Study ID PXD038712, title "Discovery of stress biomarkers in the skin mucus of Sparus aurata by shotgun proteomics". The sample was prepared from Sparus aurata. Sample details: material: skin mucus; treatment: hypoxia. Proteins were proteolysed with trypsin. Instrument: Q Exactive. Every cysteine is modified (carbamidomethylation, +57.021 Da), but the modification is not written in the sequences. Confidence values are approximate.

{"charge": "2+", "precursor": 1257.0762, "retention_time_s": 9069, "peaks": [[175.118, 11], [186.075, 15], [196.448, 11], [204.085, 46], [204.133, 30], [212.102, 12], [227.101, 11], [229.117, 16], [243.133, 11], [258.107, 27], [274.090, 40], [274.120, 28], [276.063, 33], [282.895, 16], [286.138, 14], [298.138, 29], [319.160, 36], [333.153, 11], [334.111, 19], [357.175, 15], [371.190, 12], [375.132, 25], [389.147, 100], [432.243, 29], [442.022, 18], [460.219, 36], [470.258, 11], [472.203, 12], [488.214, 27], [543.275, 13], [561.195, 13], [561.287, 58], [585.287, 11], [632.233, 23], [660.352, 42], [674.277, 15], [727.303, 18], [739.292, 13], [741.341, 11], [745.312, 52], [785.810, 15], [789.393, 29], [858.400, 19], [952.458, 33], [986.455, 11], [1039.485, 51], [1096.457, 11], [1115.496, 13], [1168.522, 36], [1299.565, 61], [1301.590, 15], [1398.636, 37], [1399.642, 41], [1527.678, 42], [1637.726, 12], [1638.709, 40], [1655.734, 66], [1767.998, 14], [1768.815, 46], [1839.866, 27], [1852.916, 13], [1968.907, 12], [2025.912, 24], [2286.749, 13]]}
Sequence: LCDVGEAIQEVMESYEVELDGK
Confidence: almost certain
Elemental formula: C106H169N25O41S2
Calculated mass: 2512.1349 Da
Mass error: +1.2 ppm
Cleavages seen: 19 of 21
Protein match: Methionine aminopeptidase 2 (METAP2, A0A671WX45)
Location: 315-336
Observed mass: 2512.138 Da
Marked peaks: 204.133 -> y2, 319.160 -> y3, 432.243 -> y4, 561.287 -> y5, 660.352 -> y6, 789.393 -> y7, 952.458 -> y8, 1039.485 -> y9, 1168.522 -> y10, 1299.565 -> y11, 1398.636 -> y12, 1527.678 -> y13, 1655.734 -> y14, 1768.815 -> y15, 1839.866 -> y16, 1968.907 -> y17, 2025.912 -> y18, 274.120 -> b2, 389.147 -> b3, 488.214 -> b4, 674.277 -> b6, 745.312 -> b7, 858.400 -> b8, 986.455 -> b9, 1115.496 -> b10, 543.275 -> y5-H2O, 1637.726 -> y14-H2O, 1638.709 -> y14-NH3, 727.303 -> b7-H2O, 460.219 -> a4, 229.117 -> EV internal, 243.133 -> EL internal, 258.107 -> QE internal, 276.063 -> CD internal, 286.138 -> VGE internal, 357.175 -> QEV internal, 371.190 -> IQE internal, 375.132 -> CDV internal, 470.258 -> IQEV internal, 1399.642 -> y12 iso1